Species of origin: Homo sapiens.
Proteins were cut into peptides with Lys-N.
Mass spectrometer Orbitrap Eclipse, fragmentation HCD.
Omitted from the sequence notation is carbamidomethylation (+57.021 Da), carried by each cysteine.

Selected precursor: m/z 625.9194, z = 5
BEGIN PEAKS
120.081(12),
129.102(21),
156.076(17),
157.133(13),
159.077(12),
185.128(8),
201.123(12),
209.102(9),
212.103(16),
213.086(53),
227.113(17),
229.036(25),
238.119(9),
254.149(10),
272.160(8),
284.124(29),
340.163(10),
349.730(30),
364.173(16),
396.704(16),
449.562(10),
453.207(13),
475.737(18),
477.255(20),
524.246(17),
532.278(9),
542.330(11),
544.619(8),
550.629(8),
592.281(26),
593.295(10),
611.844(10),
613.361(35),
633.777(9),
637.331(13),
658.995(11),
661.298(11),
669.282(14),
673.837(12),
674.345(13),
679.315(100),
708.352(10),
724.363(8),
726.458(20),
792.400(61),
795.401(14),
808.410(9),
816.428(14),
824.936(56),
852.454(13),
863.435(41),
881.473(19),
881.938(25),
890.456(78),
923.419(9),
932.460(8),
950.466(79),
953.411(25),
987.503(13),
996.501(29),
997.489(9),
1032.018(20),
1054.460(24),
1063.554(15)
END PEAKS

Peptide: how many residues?
Length: 30 residues.

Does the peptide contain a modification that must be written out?
Yes, the following: deamidation on N19.

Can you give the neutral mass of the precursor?
Computed: 3124.561 Da. Method: (m/z − 1.00728) × 5.

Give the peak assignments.
b2^2+ = 129.102, y1 = 156.076, int. AL-28 = 157.133, int. SA = 159.077, int. AL = 185.128, int. LS = 201.123, y2-18 = 209.102, int. PN[+0.9840] = 213.086, y2 = 227.113, int. ALS-18 = 254.149, int. ALS = 272.160, int. PN[+0.9840]A = 284.124, y6^2+ = 340.163, y3 = 364.173, y7^2+ = 396.704, y13^3+ = 449.562, int. SDLH = 453.207, y9^2+ = 475.737, y4 = 477.255, y10^2+ = 532.278, b5 = 542.330, y5 = 592.281, b6 = 613.361, y6-18 = 661.298, y13^2+ = 673.837, y13^2+ iso1 = 674.345, y6 = 679.315, b7 = 726.458, y7 = 792.400, b24^3+ = 816.428, b16^2+ = 824.936, y8 = 863.435, b17-17^2+ = 881.938, b17^2+ = 890.456, y9-18 = 932.460, y9 = 950.466, b19-18^2+ = 987.503, b19^2+ = 996.501, b20^2+ = 1032.018, y10 = 1063.554

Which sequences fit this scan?
KKVADALTNAVAHVDDMPN[+0.9840]ALSALSDLHAH
Confidence: very likely
Not ruled out: -

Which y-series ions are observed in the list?
y1, y2, y3, y4, y5, y6, y7, y8, y9, y10 and y13.

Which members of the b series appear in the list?
b2, b5, b6, b7, b16, b17, b19, b20 and b24.

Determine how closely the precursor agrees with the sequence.
The m/z should be 625.9195 in theory, so the error is -0.2 ppm.

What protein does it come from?
Hemoglobin subunit alpha (HBA1, P69905), residues 61 to 90.